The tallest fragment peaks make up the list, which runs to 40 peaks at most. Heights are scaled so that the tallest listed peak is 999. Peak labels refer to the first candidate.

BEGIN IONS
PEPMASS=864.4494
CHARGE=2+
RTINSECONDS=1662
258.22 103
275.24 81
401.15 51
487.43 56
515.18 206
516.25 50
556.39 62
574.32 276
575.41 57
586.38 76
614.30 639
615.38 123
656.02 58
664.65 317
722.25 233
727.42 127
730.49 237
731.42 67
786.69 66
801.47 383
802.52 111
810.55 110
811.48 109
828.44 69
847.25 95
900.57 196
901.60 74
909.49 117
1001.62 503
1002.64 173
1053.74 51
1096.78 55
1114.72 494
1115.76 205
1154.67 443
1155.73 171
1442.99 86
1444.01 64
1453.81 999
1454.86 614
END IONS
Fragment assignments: 258.22 (a2 or y2-NH3), 275.24 (y2), 401.15 (b3), 487.43 (a4), 515.18 (b4), 516.25 (b4 iso1), 556.39 (y5-H2O), 574.32 (y5), 575.41 (y5 iso1), 586.38 (a5), 614.30 (b5), 615.38 (b5 iso1), 664.65 (y12^2), 722.25 (y13^2), 727.42 (b6), 730.49 (y6), 731.42 (y6 iso1), 786.69 (y14^2), 801.47 (y7), 802.52 (y7 iso1), 810.55 (b7-H2O), 828.44 (b7), 900.57 (y8), 901.60 (y8 iso1), 909.49 (b8-H2O), 1001.62 (y9), 1002.64 (y9 iso1), 1096.78 (y10-H2O), 1114.72 (y10), 1115.76 (y10 iso1), 1154.67 (b10), 1155.73 (b10 iso1), 1442.99 (y13), 1444.01 (y13 iso1), 1453.81 (b13), 1454.86 (b13 iso1)
Best hit: [Carbamidomethyl]-VEDNVLTVARPSDQK
Reliability: 90%
Lower-ranked matches: -
Molecular formula: C72H122N22O27
Monoisotopic mass: 1726.8850 Da
Mass error: -0.4 ppm
Intensity explained: 96%
Cleavages seen: 11 of 14
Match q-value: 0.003
From protein: Large ribosomal subunit protein uL6 (rplF, P46898)
Taxon: Bacillus subtilis
Neutral mass: 1726.884 Da

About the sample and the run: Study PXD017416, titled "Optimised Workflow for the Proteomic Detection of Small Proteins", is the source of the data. Sample origin: Bacillus subtilis subsp. subtilis str. 168. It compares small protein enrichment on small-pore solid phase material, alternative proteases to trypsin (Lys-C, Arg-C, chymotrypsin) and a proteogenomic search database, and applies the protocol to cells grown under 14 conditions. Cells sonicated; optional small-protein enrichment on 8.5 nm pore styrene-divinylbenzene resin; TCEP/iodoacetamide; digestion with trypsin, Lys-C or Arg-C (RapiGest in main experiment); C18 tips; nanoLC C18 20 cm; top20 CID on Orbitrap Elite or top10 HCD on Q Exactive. Experimental condition: strain: 168 trp+; material: cells (intracellular proteins); extract: Lys-C digest; method: LTQ Orbitrap Elite, CID. Digestion enzyme: trypsin. Frag. method: CID. Fragments were measured at unit resolution, so match them within 0.5 m/z.